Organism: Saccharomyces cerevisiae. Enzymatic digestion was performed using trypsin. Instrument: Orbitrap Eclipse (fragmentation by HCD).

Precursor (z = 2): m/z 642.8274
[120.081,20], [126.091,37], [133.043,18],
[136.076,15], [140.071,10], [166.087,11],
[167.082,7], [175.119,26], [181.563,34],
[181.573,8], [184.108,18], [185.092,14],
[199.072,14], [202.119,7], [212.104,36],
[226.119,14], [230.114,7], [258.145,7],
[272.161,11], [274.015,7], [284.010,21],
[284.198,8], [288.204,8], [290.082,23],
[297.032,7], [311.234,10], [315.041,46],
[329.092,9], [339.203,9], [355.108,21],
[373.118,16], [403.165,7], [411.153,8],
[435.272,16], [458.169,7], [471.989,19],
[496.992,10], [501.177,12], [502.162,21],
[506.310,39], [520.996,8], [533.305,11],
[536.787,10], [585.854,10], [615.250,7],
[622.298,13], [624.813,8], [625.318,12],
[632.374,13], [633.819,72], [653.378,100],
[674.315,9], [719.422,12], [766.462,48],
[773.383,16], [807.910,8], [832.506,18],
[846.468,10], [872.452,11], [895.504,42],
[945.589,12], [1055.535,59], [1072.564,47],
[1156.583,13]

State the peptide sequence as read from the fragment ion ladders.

The precursor ion at m/z 642.8274 carries charge 2+, so its neutral mass is 1283.640 Da.

Here is the y series, read from the C-terminus and starting from water plus a proton (19.018):
y1 175.119: +156.101 = R
y2 288.204: +113.085 = L/I
y3 435.272: +147.068 = F
y4 506.310: +71.038 = A
y5 653.378: +147.068 = F
y6 766.462: +113.084 = L/I
y7 895.504: +129.042 = E
y8 1055.535: +160.031 = C(+57.02)
y9 1156.583: +101.048 = T
Taking the last y ion from MH+ leaves 128.06 = Q

QTC(+57.02)EIFAFLR matches; calculated mass 1283.633 Da. These steps cannot tell L from I.

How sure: 99%
Peak annotations: 120.081: imm. F; 133.043: imm. C(cam); 175.119: y1; 202.119: a2; 212.104: b2-H2O; 230.114: b2; 288.204: y2; 290.082: C(+57.02)E internal; 373.118: b3-NH3; 403.165: C(+57.02)EI internal; 435.272: y3; 501.177: b4-H2O; 502.162: b4-NH3; 506.310: y4; 615.250: b5-NH3; 633.819: precursor-H2O++; 653.378: y5; 766.462: y6; 895.504: y7; 1055.535: y8; 1156.583: y9